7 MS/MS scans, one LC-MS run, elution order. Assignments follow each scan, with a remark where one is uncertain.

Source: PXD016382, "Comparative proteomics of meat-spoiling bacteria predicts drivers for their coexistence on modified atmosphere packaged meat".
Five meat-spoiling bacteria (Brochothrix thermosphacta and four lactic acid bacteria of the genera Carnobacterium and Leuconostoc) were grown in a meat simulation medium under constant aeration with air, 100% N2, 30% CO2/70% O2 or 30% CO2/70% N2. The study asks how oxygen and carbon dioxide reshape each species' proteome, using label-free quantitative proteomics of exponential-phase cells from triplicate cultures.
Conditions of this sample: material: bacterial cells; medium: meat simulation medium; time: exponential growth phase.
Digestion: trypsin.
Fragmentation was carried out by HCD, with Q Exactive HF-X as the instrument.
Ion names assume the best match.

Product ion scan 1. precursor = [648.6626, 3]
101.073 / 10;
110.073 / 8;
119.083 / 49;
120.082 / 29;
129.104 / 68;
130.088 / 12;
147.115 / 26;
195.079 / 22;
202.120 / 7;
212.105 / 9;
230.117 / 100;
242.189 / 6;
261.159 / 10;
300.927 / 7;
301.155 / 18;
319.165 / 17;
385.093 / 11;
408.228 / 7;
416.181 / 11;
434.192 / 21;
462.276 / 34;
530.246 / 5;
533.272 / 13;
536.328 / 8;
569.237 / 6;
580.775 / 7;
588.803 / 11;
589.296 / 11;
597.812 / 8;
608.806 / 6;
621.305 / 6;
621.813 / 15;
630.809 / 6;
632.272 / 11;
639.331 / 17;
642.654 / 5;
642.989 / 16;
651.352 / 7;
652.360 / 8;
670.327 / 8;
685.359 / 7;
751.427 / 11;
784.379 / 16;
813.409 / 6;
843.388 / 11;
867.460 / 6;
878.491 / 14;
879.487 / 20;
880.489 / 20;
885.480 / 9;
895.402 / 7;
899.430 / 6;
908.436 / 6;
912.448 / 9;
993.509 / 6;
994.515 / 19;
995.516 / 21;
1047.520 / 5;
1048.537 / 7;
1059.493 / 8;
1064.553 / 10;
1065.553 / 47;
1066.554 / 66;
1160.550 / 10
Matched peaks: 147.12 y1 +K, 319.17 y3 +GD, 434.19 y4 +N(deam), 533.27 y5 +V, 670.33 y6 +H, 784.38 y7 +N, 1059.49 y9 +FQ, 530.25 y9 2+, 1160.55 y10 +T, 580.78 y10 2+, 908.44 y16 2+, 242.19 b2 +KL, 685.36 b6, 885.48 b8 +VT, 813.41 b14 2+, 899.43 b16 2+ +GD, 129.10 y1-H2O, 130.09 y1-NH3, 301.16 y3-H2O, 416.18 y4-H2O, 895.40 y8-NH3, 621.31 y11-H2O 2+, 843.39 y15-NH3 2+, 867.46 b8-H2O, 642.65 p-H2O 3+, 642.99 p-NH3 3+, 101.07 Q immonium, 110.07 H immonium, 120.08 F immonium
Sequences that fit:
1) KLQEEGVTFQNHVN(deam)GDK, probability 99%
Calculated mass: 1942.9385 Da | Mass error: +14.1 ppm | Cleavages seen: 11 of 16 | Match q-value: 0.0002

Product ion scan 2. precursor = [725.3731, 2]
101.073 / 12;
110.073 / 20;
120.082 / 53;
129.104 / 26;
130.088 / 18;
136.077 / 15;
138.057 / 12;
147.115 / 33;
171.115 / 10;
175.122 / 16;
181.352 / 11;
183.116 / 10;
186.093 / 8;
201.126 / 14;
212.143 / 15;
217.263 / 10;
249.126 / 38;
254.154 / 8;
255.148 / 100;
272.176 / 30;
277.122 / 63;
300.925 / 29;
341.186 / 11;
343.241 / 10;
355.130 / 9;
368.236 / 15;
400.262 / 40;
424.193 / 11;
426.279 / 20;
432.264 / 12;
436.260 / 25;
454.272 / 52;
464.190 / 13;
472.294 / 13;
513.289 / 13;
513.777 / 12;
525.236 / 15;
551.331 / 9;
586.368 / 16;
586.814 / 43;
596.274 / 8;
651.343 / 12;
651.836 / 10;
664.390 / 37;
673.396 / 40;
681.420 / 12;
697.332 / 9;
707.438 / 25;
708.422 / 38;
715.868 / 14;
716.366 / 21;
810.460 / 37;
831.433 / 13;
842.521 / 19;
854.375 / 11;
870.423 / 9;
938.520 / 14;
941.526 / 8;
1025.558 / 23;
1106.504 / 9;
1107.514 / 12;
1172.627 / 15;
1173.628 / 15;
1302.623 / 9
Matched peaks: 147.12 y1 +K, 343.24 y3 +PV, 400.26 y4 +G, 586.37 y6 +SV, 673.40 y7 +S, 810.46 y8 +H, 938.52 y9 +Q, 1025.56 y10 +S, 1172.63 y11 +F, 586.81 y11 2+, 651.34 y12 2+ +E, 277.12 b2 +FE, 424.19 b3 +F, 1106.50 b10, 1302.62 b12 +PV, 129.10 y1-H2O, 130.09 y1-NH3, 249.13 a2, 715.87 p-H2O 2+, 716.37 p-NH3 2+, 254.15 internal VGP, 341.19 internal SVGP, 101.07 Q immonium, 110.07 H immonium, 120.08 F immonium, 1107.51 b10 iso1, 1173.63 y11 iso1
Sequences that fit:
1) FEFSQHSSVGPVK isolated at M+1, probability 99%
Calculated mass: 1447.7096 Da | Cleavages seen: 10 of 12 | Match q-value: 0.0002

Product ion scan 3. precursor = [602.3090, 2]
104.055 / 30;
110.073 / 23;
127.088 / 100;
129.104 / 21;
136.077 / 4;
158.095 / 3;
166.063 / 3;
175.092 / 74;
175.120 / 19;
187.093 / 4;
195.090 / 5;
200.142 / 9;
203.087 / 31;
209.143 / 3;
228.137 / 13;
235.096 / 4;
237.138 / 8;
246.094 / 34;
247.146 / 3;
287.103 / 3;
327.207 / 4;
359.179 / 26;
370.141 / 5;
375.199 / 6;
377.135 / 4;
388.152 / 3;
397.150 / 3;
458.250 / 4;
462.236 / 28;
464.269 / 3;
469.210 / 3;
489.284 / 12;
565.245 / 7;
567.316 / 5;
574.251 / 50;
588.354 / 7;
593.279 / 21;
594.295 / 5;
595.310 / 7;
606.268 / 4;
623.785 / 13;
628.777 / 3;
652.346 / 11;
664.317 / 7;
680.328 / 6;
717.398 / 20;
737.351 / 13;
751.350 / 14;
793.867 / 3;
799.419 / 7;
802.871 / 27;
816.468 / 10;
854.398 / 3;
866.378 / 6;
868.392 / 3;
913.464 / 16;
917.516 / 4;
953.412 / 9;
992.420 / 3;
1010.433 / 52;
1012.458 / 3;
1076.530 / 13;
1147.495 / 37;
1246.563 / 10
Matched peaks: 175.12 y1 +R, 489.28 y4 +NLS, 588.35 y5 +V, 717.40 y6 +E, 816.47 y7 +V, 917.52 y8 +T, 287.10 b3 +N(deam)GN, 388.15 b4 +T, 158.10 y1-NH3, 370.14 b4-H2O, 469.21 b5-H2O
Sequences that fit:
1) N(deam)GNTVEVNLSR, probability 75%
2) NGN(deam)TVEVNLSR, probability 15%

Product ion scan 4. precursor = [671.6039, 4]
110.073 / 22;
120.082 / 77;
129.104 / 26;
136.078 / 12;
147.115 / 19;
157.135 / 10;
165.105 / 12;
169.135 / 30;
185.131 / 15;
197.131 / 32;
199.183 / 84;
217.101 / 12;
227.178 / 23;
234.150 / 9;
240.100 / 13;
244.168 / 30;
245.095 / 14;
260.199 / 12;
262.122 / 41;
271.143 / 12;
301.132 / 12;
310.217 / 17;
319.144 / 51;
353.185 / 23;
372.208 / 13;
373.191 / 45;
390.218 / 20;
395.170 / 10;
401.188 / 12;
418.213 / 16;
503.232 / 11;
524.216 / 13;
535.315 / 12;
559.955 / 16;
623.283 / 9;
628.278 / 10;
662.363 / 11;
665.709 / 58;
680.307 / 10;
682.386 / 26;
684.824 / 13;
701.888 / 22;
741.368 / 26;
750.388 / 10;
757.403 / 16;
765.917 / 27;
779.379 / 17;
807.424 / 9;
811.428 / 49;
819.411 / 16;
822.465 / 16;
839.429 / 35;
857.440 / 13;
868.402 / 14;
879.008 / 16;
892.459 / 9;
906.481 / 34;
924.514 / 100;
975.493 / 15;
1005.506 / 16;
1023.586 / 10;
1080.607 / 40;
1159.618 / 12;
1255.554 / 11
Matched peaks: 147.12 y1 +K, 244.17 y2 +P, 868.40 y7, 503.23 y8 2+ +H, 1255.55 y10 +SY, 628.28 y10 2+, 684.82 y11 2+ +L, 741.37 y12 2+ +I, 839.43 y14 2+ +PV, 559.96 y14 3+, 819.41 y22 3+, 227.18 b2 +II, 750.39 b7, 906.48 b9 +VG, 129.10 y1-H2O, 807.42 y14-CH4SO 2+, 199.18 a2, 310.22 internal PVI, 395.17 internal DAAH, 110.07 H immonium, 120.08 F immonium, 136.08 Y immonium
Sequences that fit:
1) IIDAAHEVGVPVILSYHDFNM(ox)TPK isolated at M+1, probability 90%
Calculated mass: 2681.3523 Da | Cleavages seen: 11 of 23 | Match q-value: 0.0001

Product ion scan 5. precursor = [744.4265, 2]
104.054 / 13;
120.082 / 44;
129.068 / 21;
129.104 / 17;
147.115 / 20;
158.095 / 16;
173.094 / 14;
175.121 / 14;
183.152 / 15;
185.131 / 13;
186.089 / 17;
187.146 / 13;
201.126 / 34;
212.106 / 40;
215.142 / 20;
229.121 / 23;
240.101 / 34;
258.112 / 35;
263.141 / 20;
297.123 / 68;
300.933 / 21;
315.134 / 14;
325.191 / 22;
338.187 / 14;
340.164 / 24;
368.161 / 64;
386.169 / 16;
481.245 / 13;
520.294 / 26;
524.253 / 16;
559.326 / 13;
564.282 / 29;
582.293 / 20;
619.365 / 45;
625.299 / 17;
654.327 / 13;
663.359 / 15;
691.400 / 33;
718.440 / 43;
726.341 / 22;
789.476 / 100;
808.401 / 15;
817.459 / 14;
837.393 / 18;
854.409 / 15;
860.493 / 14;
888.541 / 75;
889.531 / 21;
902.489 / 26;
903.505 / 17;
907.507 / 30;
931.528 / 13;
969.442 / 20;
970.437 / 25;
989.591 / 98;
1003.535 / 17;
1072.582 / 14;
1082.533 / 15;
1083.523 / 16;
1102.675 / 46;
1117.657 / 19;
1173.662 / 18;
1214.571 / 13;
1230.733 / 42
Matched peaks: 263.14 y2 +PF, 520.29 y4 +TR, 619.37 y5 +V, 718.44 y6 +V, 789.48 y7 +A, 888.54 y8 +V, 989.59 y9 +T, 1102.68 y10 +L, 1230.73 y12 +GA, 258.11 b2 +EQ, 315.13 b3 +G, 386.17 b4 +A, 240.10 b2-H2O, 297.12 b3-H2O, 368.16 b4-H2O, 481.25 b5-H2O, 582.29 b6-H2O, 129.07 internal GA, 158.10 internal QG-CO, 185.13 internal AL, 186.09 internal QG, 187.15 internal LT-CO, 201.13 internal TV, 215.14 internal LT, 120.08 F immonium
Sequences that fit:
1) EQGALTVAVVTRPF, probability 99%
Calculated mass: 1486.8144 Da | Mass error: +16.2 ppm | Cleavages seen: 10 of 13 | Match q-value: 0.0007

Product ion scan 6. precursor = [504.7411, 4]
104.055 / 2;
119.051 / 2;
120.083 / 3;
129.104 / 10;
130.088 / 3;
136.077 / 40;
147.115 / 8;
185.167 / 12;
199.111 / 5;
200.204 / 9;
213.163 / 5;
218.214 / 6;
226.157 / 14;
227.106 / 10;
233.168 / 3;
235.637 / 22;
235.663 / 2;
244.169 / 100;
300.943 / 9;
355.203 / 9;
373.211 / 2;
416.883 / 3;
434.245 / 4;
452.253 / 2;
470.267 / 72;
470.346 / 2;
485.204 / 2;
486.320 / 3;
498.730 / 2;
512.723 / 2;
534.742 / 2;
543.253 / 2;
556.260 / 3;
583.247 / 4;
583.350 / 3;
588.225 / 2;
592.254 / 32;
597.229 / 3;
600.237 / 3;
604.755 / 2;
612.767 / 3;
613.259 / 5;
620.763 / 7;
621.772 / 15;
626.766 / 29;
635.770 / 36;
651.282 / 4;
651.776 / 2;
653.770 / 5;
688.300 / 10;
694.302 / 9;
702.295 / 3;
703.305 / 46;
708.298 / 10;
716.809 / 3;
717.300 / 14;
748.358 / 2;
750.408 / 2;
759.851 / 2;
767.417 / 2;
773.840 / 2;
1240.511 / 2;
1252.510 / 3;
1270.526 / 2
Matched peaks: 147.12 y1 +K, 244.17 y2 +P, 373.21 y3 +E, 470.27 y4 +P, 235.64 y4 2+, 583.35 y5 +I, 651.28 y11 2+, 716.81 y12 2+ +M, 213.16 b2 +VI, 1270.53 b11, 129.10 y1-H2O, 130.09 y1-NH3, 226.16 y2-H2O, 355.20 y3-H2O, 452.25 y4-H2O, 708.30 y12-NH3 2+, 1252.51 b11-H2O, 185.17 a2, 199.11 internal PE-CO, 227.11 internal PE, 104.06 M immonium, 136.08 Y immonium
Sequences that fit:
1) VIEELMDTVDSYIPEPK, carrying a calcium ion in place of two protons (+37.947 Da) at an undetermined site, probability 90%

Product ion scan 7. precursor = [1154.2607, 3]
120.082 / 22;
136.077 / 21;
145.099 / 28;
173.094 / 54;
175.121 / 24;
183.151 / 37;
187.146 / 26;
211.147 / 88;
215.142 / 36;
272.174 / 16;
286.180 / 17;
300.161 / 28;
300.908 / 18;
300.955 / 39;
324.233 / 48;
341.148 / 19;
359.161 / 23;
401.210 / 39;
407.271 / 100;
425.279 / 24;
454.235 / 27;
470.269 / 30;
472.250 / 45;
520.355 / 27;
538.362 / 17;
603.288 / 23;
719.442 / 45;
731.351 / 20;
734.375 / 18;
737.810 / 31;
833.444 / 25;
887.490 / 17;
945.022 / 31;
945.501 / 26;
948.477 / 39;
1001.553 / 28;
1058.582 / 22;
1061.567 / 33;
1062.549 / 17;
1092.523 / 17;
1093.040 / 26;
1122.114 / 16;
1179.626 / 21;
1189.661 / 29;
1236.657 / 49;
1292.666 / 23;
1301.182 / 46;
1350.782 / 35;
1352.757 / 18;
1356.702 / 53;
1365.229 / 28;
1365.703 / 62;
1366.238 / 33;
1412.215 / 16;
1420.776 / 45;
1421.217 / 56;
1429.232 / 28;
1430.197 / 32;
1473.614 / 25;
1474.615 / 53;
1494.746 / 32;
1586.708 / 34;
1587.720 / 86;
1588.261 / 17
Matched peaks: 175.12 y1 +R, 734.38 y6, 833.44 y7 +V, 948.48 y8 +D, 1061.57 y9 +L, 1189.66 y10 +K, 887.49 y15 2+, 945.02 y16 2+ +D, 1001.55 y17 2+ +L, 1122.11 y19 2+ +QL, 1179.63 y20 2+ +D, 1236.66 y21 2+ +N, 1301.18 y22 2+ +E, 1365.23 y23 2+ +Q, 1429.23 y24 2+ +Q, 1494.75 y25 2+ +M, 173.09 b2 +TA, 286.18 b3 +L, 401.21 b4 +D, 472.25 b5 +A, 603.29 b6 +M, 731.35 b7 +Q, 1292.67 y22-NH3 2+, 1356.70 y23-NH3 2+, 454.24 b5-H2O, 145.10 a2, 300.16 internal ALD, 470.27 internal DQLL
Sequences that fit:
1) TALDAMQQENDQLLDQLETLKLDVSELTER isolated at M+1, probability 98%
Calculated mass: 3458.7087 Da | Cleavages seen: 19 of 29 | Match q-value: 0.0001